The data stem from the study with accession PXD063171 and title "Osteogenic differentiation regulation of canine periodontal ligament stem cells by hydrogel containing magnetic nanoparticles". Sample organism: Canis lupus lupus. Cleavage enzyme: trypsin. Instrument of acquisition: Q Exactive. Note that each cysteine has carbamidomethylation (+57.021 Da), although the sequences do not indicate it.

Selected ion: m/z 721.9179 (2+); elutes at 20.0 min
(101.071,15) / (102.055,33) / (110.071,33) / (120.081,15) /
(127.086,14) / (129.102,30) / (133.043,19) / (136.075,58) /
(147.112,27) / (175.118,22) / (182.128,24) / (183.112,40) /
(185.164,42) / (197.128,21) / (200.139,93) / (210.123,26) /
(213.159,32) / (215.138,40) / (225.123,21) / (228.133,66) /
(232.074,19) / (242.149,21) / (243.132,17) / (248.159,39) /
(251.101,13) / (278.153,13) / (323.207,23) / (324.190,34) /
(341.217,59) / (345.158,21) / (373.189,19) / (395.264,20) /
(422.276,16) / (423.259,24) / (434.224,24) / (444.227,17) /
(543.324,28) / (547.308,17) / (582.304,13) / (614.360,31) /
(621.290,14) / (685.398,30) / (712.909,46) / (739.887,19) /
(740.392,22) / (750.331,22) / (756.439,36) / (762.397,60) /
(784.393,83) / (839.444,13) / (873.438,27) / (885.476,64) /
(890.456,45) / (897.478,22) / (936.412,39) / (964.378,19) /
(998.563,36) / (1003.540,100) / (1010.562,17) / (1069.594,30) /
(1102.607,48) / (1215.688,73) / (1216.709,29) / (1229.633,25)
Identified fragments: 147.112 y1; 248.159 y2; 434.224 y4; 547.308 y5; 762.397 y7; 890.456 y8; 1003.540 y9; 1102.607 y10; 1215.688 y11; 228.133 b2; 341.217 b3; 129.102 y1-H2O; 373.189 y7-NH3^2; 210.123 b2-H2O; 323.207 b3-H2O; 324.190 b3-NH3; 422.276 b4-H2O; 423.259 b4-NH3; 101.071 a1; 200.139 a2; 712.909 precursor-H2O^2; 185.164 int(VL-CO); 213.159 int(VL); 242.149 int(LQ)
Top candidate: QVLVLQSQLADTK (0.99)
Formula: C63H111N17O21; Monoisotopic mass: 1441.8140 Da; Intensity explained: 48%; Protein match: Myosin-10 (MYH10, A0A8C0LXI3)